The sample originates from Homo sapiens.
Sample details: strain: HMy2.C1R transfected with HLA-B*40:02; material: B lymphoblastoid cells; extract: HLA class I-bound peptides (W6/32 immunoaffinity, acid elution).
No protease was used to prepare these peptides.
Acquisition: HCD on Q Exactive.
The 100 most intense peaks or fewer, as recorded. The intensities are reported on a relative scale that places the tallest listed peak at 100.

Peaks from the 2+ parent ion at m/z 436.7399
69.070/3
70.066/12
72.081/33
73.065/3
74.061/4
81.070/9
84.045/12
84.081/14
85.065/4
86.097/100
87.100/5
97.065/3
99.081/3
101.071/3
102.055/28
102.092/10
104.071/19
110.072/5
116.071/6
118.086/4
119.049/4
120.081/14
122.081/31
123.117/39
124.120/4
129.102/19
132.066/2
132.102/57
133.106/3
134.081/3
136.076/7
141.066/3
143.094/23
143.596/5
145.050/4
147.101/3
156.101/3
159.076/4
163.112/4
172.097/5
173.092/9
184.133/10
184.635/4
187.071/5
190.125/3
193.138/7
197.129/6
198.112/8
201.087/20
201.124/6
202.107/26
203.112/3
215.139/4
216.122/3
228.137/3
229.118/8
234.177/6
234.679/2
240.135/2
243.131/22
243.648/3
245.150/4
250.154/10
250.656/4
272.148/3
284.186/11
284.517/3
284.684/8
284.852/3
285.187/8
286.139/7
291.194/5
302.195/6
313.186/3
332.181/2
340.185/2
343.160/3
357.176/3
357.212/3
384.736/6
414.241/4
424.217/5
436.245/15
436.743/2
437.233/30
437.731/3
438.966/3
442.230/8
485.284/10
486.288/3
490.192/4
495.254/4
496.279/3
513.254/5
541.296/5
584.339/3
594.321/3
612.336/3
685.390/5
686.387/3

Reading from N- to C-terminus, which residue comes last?
L/I, leucine or isoleucine.

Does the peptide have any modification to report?
No reportable modification.

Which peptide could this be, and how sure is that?
VEGVGVAEL
How sure: near certain, 99%

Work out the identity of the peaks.
Imm-V at 72.081, Imm-E-H2O at 84.045, Imm-L/I at 86.097, Imm-L/I isotope at 87.100, Imm-E at 102.055, y1 at 132.102, y1 isotope at 133.106, a2 at 201.124, b2 at 229.118, y2-H2O at 243.131, b3 at 286.139, internal GVGV at 313.186, y3 at 332.181, internal EGVG at 343.160, internal GVAE at 357.176, b5-H2O at 424.217, b5 at 442.230, b6 at 541.296, a7 at 584.339, b7-H2O at 594.321, b7 at 612.336

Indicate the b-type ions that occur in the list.
b2, b3, b5, b6 and b7.